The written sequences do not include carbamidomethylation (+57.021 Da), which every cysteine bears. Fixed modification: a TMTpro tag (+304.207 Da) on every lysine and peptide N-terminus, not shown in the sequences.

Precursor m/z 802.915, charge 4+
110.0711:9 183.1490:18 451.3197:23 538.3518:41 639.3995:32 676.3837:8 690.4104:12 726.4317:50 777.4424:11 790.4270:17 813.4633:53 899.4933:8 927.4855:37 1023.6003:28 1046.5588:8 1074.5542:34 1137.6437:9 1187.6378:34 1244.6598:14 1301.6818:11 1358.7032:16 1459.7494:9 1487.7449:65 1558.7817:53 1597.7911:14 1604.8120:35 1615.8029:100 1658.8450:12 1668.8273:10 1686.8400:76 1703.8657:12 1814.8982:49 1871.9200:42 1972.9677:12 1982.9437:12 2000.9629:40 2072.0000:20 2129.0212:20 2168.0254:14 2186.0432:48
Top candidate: ELENHFLGGGEAGAQGEAGGPLSSTSK (prob. 99%)
Explained intensity: 95% | Cleavages seen: 23 of 26 | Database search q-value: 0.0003 | Observed mass: 3207.631 Da
Identified fragments: 451.3197 y1; 538.3518 y2; 639.3995 y3; 726.4317 y4; 813.4633 y5; 1023.6003 y7; 1137.6437 y9; 676.3837 b3; 790.4270 b4; 927.4855 b5; 1074.5542 b6; 1187.6378 b7; 1244.6598 b8; 1301.6818 b9; 1358.7032 b10; 1487.7449 b11; 1558.7817 b12; 1615.8029 b13; 1686.8400 b14; 1814.8982 b15; 1871.9200 b16; 2000.9629 b17; 2072.0000 b18; 2129.0212 b19; 2186.0432 b20; 1597.7911 b13-H2O; 1668.8273 b14-H2O; 1982.9437 b17-H2O; 2168.0254 b20-H2O; 899.4933 a5; 1046.5588 a6; 1459.7494 a11; 1658.8450 a14; 1972.9677 a17; 1604.8120 parent^2+; 110.0711 immonium H

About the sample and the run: The sample comes from Rattus norvegicus. Sample conditions: material: hippocampus; time: young adult (8 weeks old at start); tmt mix: ethanol gavage and water gavage rats; fraction: 19. Proteolysis: trypsin. Run on Q Exactive HF.